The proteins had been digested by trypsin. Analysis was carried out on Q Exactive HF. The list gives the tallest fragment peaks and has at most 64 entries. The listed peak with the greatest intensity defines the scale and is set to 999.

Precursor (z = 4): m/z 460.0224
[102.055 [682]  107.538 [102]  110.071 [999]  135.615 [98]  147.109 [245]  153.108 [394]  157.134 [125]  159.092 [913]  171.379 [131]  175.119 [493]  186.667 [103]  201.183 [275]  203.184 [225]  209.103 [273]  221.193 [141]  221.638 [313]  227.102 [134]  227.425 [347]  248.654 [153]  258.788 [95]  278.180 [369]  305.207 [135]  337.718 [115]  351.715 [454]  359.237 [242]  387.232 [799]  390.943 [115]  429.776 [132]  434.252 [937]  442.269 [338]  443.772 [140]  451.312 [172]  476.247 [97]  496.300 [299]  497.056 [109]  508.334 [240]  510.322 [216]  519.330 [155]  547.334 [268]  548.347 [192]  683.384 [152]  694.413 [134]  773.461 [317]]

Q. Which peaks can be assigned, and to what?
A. {"102.055": "immonium E", "110.071": "immonium H", "221.638": "b1++", "278.180": "b2++", "351.715": "b3++", "387.232": "b4++", "442.269": "b1", "443.772": "b5++", "451.312": "y1", "508.334": "y2", "773.461": "b4"}

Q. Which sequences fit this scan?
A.
- [iTRAQ8plex]-HLFAILGGSEGK[iTRAQ8plex] (99%)